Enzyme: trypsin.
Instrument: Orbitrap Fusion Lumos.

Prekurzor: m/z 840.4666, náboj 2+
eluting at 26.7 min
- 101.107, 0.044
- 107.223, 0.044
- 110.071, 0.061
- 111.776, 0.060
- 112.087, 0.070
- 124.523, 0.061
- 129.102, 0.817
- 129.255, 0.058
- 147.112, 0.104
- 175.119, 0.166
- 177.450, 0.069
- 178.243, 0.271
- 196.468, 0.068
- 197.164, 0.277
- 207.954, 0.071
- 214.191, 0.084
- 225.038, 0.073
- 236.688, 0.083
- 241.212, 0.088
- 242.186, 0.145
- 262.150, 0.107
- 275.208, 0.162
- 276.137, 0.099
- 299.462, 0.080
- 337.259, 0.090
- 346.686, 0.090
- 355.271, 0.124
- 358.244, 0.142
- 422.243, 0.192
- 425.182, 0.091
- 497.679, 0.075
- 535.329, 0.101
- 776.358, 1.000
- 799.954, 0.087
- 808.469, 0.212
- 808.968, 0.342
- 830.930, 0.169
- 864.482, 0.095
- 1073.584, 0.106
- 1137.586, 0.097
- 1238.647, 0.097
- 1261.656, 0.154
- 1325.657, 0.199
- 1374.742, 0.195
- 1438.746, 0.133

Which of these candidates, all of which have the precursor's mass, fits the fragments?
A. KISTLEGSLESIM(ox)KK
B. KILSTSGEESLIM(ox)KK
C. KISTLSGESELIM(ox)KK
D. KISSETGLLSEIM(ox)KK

KILSTSGEESLIM(ox)KK, listed as B.

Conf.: 0.99
Interpreted peaks: 101.107 is a1, 129.102 is y1-H2O, 147.112 is y1, 214.191 is a2, 242.186 is b2, 275.208 is y2, 337.259 is b3-H2O, 355.271 is b3, 358.244 is y3-CH4SO, 422.243 is y3, 535.329 is y4, 808.469 is p-CH4SO^2, 808.968 is p-CH4SO^2 iso1, 864.482 is y7, 1073.584 is y10-CH4SO, 1137.586 is y10, 1238.647 is y11, 1261.656 is y12-CH4SO, 1325.657 is y12, 1374.742 is y13-CH4SO, 1438.746 is y13